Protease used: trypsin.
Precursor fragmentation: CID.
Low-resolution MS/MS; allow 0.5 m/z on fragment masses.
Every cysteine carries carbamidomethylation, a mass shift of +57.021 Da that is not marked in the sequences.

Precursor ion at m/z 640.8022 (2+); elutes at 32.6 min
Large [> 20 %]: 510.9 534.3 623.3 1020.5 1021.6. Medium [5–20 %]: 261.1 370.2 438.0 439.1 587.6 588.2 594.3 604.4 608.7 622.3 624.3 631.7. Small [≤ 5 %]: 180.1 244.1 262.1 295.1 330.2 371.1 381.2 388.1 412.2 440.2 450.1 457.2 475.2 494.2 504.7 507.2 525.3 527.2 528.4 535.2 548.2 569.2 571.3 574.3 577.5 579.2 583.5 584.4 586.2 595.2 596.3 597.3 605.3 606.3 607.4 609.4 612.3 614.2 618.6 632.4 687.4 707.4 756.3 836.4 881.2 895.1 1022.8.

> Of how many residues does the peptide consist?
Number of residues: 12.

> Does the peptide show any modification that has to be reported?
Yes. Modification list: oxidation on M2 and oxidation on M10.

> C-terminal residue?
Residue: arginine (R).

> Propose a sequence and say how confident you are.
LM(+15.99)PSELSGGM(+15.99)AR 99%

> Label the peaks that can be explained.
1020.5 y10; 1021.6 y10 M+1; 510.9 y10++; 261.1 b2; 631.7 p-H2O++; 594.3 y6; 507.2 y5; 707.4 y7; 595.2 y6 M+1; 687.4 b6; 574.3 b5; 836.4 y8; 584.4 y11++; 330.2 a3; 450.1 y4